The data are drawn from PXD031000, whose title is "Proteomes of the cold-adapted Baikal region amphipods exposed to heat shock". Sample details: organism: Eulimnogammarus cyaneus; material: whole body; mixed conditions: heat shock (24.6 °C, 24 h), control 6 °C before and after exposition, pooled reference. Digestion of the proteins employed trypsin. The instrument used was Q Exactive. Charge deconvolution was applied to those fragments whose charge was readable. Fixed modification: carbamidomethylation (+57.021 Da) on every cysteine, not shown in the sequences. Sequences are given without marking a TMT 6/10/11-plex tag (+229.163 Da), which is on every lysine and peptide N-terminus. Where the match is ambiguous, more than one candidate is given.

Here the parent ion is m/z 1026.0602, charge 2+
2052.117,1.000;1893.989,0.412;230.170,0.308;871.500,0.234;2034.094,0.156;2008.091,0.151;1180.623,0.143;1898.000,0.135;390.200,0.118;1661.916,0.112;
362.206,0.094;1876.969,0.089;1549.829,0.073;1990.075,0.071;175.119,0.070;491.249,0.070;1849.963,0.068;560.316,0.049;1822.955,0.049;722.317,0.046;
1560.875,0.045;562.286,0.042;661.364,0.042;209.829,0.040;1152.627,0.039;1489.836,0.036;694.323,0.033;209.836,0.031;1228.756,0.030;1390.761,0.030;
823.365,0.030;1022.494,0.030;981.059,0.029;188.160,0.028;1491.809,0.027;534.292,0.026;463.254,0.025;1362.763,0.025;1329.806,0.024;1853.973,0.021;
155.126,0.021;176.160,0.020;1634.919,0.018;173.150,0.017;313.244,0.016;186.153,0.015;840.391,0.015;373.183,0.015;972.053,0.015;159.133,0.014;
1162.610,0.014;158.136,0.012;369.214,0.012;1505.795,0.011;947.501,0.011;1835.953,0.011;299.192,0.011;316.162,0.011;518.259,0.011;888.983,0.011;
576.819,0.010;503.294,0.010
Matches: {"CTACTKPITGIGGTR": 0.99}
Calculated mass: 2050.1069 Da
Error: -0.5 ppm
Matched intensity: 40%
Bond coverage: 11 of 14
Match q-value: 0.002
Neutral mass: 2050.106 Da
What each peak is: 175.119 (y1 +R) | 503.294 (y5) | 560.316 (y6 +G) | 661.364 (y7 +T) | 871.500 (y9 +PI) | 1228.756 (y10 +K) | 1329.806 (y11 +T) | 1489.836 (y12 +C) | 1560.875 (y13 +A) | 390.200 (b1 +C) | 491.249 (b2 +T) | 562.286 (b3 +A) | 722.317 (b4 +C) | 823.365 (b5 +T) | 1180.623 (b6 +K) | 1390.761 (b8 +PI) | 1491.809 (b9 +T) | 1661.916 (b11 +GI) | 316.162 (y3-NH3) | 373.183 (y4-NH3) | 1162.610 (b6-H2O) | 362.206 (a1) | 463.254 (a2) | 534.292 (a3) | 694.323 (a4) | 1152.627 (a6) | 1362.763 (a8) | 369.214 (internal-PITG) | 230.170 (intact tag)